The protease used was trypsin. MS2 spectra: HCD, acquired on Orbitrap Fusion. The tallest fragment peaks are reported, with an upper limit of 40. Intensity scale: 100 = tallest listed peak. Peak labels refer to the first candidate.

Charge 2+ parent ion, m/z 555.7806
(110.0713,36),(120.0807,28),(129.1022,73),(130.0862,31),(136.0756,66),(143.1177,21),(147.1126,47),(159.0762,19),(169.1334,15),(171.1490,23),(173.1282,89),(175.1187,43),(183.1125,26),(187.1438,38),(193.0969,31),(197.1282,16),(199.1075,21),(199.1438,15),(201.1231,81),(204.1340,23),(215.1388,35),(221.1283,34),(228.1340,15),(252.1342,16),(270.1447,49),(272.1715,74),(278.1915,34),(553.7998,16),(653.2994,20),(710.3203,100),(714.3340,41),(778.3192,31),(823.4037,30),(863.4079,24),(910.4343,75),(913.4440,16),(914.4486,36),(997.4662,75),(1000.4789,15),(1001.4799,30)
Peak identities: 175.1187 (y1 +R); 653.2994 (y5); 710.3203 (y6 +G); 823.4037 (y7 +L); 910.4343 (y8 +S); 997.4662 (y9 +S); 201.1231 (b2 +IS); 183.1125 (b2-H2O); 270.1447 (b3-H2O); 173.1282 (a2); 136.0756 (imm(Y))
Candidate sequences:
#1 ISSLGNNSYR [99%]
Theoretical neutral mass: 1109.5465 Da
Precursor error: +0.1 ppm
Bonds covered: 6 of 9
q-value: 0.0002
Precursor neutral mass: 1109.547 Da
Order not fixed by the main ion series: N6-Y9